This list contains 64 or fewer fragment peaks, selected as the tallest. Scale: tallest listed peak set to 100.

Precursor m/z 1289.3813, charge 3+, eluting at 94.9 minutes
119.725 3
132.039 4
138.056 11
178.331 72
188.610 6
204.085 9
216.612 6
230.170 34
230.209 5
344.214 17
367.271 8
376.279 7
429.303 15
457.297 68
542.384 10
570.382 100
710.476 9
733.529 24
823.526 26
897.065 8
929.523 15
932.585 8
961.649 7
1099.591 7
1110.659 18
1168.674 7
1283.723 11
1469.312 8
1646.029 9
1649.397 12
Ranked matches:
1. [+229.1629]-NLIPFDQMTIEDLNEAFPETK[+229.1629]LDK[+229.1629]K[+229.1629] (very high)
Theoretical neutral mass: 3865.1359 Da
Share of listed intensity explained: 75%
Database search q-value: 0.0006
Source protein: ATP synthase peripheral stalk subunit d, mitochondrial (ATP5PD, O75947)
Protein's organism: Homo sapiens
Order not fixed by the main ion series: P4-D6, Q7-D12, L13-E15, P18-E19, T20-K21, L22-D23
Fragment annotation: 230.170 (intact tag); 344.214 (b1); 367.271 (y2²⁺); 376.279 (y1); 429.303 (a2); 457.297 (b2); 542.384 (a3); 570.382 (b3); 710.476 (y6²⁺); 733.529 (y2); 823.526 (y8²⁺); 897.065 (y9²⁺); 929.523 (b6); 932.585 (y10²⁺); 961.649 (y4); 1099.591 (y22³⁺); 1110.659 (y13²⁺); 1283.723 (precursor-NH3³⁺); 1469.312 (y19²⁺); 1646.029 (y8)

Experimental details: Organism(s): Homo sapiens. Sample conditions: material: cultured cells. Proteins were cut into peptides with trypsin. The spectra come from Orbitrap Fusion Lumos, and fragmentation was by HCD.